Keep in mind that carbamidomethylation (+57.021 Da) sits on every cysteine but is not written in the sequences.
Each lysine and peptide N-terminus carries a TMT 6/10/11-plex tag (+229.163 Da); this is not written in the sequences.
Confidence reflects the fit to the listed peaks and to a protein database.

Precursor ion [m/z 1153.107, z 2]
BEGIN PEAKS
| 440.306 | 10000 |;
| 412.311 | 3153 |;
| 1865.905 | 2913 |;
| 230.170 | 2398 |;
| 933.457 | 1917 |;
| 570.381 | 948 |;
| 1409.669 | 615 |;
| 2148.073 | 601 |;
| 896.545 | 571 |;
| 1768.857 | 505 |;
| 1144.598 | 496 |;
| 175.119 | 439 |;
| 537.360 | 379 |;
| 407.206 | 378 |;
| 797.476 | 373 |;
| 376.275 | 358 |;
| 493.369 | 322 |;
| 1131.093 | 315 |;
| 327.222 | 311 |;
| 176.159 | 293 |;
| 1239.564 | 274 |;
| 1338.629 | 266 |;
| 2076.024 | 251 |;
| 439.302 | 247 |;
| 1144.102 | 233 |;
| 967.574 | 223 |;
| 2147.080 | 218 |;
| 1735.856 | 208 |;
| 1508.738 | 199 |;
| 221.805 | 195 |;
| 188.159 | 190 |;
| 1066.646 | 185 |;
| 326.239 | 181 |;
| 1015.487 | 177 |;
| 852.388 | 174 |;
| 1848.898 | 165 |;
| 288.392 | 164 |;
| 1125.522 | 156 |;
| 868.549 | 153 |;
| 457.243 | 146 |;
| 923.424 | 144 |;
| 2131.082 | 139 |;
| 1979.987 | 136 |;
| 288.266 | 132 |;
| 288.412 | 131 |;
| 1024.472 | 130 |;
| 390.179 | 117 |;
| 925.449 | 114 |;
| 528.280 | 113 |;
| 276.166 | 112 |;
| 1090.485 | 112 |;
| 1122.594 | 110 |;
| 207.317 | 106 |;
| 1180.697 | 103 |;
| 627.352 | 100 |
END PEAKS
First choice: PLPPYVAVNTTAGTASEMTR (very strong, 99%)
Molecular formula: C98[13C]4H166N25[15N]O32S
Calculated mass: 2304.1987 Da
Bonds covered: 14 of 19
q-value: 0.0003
From protein: Iron-containing alcohol dehydrogenase (DQK91_21595, A0A6P1Z9T4)
Position in protein: 133-152
Species: Oceanidesulfovibrio marinus
Order taken from the database: P4-Y5, G13-E17
Peaks accounted for: 440.306 = b2; 412.311 = a2; 1865.905 = y18; 230.170 = tag ion; 933.457 = y18++; 1409.669 = y14; 896.545 = b6; 1768.857 = y17; 1144.598 = parent-NH3++; 175.119 = y1; 537.360 = b3; 407.206 = y3; 797.476 = b5; 327.222 = b1; 1239.564 = y12; 1338.629 = y13; 1144.102 = parent-H2O++; 967.574 = b7; 1508.738 = y15; 1066.646 = b8; 852.388 = y8; 1125.522 = y11; 868.549 = a6; 457.243 = int PPYV; 923.424 = y9; 2131.082 = b19; 1024.472 = y10; 390.179 = y3-NH3; 528.280 = int PPYVA; 276.166 = y2; 1180.697 = b9; 627.352 = int PPYVAV

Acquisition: Taxon: Oceanidesulfovibrio marinus. Sample details: run type: fraction series; strain: CS1; material: cells. The digesting enzyme was trypsin. Setup: Q Exactive Plus, HCD.